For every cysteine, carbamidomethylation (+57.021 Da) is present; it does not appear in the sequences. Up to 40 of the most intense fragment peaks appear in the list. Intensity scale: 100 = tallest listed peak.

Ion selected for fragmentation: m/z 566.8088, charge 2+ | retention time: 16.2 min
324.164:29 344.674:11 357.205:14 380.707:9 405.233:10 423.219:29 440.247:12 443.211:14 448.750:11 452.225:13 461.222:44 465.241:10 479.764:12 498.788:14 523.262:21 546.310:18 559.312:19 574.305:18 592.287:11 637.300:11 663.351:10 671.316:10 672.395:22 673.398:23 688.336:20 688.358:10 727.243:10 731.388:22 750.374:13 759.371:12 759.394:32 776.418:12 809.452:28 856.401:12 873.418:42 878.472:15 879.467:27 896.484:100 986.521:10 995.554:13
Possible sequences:
1) HVSHLNANIK [very high]
Molecular formula: C49H81N17O14; Bonds covered: 9 of 9; Observed mass: 1131.603 Da
Peaks accounted for:
324.164 29 b3
344.674 11 b6++
357.205 14 y3-NH3
380.707 9 unassigned
405.233 10 y7++
423.219 29 unassigned
440.247 12 unassigned
443.211 14 b4-H2O
448.750 11 y8++
452.225 13 unassigned
461.222 44 b4
465.241 10 unassigned
479.764 12 unassigned
498.788 14 unassigned
523.262 21 unassigned
546.310 18 a5
559.312 19 y5
574.305 18 b5
592.287 11 unassigned
637.300 11 unassigned
663.351 10 unassigned
671.316 10 b6-NH3
672.395 22 y6
673.398 23 unassigned
688.336 20 unassigned
688.358 10 b6
727.243 10 unassigned
731.388 22 a7
750.374 13 unassigned
759.371 12 unassigned
759.394 32 b7
776.418 12 unassigned
809.452 28 y7
856.401 12 b8-NH3
873.418 42 b8
878.472 15 y8-H2O
879.467 27 y8-NH3
896.484 100 y8
986.521 10 b9
995.554 13 y9

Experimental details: Sample conditions: organism: Macaca fascicularis; material: sperm. Cleaved with trypsin. Spectra from timsTOF Pro.